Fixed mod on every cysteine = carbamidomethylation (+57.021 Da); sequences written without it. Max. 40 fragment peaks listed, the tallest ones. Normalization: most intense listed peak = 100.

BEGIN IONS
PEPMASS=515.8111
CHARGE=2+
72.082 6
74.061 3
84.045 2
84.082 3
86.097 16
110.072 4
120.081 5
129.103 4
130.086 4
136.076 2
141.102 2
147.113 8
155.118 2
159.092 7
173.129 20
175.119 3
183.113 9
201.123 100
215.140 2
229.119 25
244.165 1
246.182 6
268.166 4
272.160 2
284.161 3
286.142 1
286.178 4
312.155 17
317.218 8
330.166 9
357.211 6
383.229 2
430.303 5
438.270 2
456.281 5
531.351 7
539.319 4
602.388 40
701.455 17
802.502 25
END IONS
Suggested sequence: DLTVATLAVK - near certain
Monoisotopic mass: 1029.6070 Da | Explained intensity: 81% | Bond coverage: 8 of 9 | Protein's organism: Verticillium dahliae | Residues the ladder does not order: D1-L2
Marked peaks:
  72.08 immonium V
  74.06 immonium T
  84.08 immonium K-NH3
  86.10 immonium L/I
  129.10 y1-H2O
  130.09 y1-NH3
  147.11 y1
  201.12 a2
  215.14 LT internal
  229.12 b2
  246.18 y2
  268.17 ATL-H2O internal
  272.16 TVA internal
  286.18 ATL internal
  312.16 b3-H2O
  317.22 y3
  330.17 b3
  357.21 ATLA internal
  430.30 y4
  531.35 y5
  602.39 y6
  701.46 y7
  802.50 y8

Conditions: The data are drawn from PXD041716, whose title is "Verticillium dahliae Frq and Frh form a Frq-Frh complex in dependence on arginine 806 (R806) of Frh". The biological material was derived from Verticillium dahliae JR2. Experimental condition: strain: JR2; material: mycelium; medium: simulated xylem medium; time: 2 days; extract: GFP pull-down eluate. The protease used was trypsin. Acquisition instrument: Q Exactive HF. Fragments with a clear isotope pattern were recalculated as singly charged ions.